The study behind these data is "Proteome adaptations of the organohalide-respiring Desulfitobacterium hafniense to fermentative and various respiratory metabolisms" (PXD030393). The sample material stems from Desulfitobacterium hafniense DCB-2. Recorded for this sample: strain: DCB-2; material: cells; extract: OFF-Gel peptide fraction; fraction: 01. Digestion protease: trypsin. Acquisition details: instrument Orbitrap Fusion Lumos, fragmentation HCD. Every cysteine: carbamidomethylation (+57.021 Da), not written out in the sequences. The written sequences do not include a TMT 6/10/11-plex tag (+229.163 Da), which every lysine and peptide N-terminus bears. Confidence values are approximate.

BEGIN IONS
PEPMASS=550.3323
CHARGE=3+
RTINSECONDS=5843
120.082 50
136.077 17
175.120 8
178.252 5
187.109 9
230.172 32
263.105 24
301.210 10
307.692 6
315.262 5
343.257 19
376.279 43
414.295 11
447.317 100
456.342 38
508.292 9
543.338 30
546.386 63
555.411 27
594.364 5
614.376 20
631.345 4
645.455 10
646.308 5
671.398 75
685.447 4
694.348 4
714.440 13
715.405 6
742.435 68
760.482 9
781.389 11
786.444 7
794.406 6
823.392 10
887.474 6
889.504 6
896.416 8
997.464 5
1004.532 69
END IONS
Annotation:
  376.28 y1 +K
  447.32 y2 +A
  546.39 y3 +V
  645.46 y4 +V
  760.48 y5 +D
  301.21 b1 +A
  414.30 b2 +L
  543.34 b3 +E
  614.38 b4 +A
  671.40 b5 +G
  742.44 b6 +A
  889.50 b7 +F
  1004.53 b8 +D
  714.44 a6
  263.11 int FD
  120.08 imm F
  230.17 whole tag
Proposed sequence: ALEAGAFDVVAK, 0.99
Mods: only the fixed ones; Elemental formula: C70[13C]8H127N15[15N]2O21; Precursor error: +9.0 ppm; Share of listed intensity explained: 74%; Bonds covered: 11 of 11; Source protein: Protein-glutamate methylesterase/protein-glutamine glutaminase (cheB, Q24T61); Taxon: Desulfitobacterium hafniense; Residues the ladder does not order: none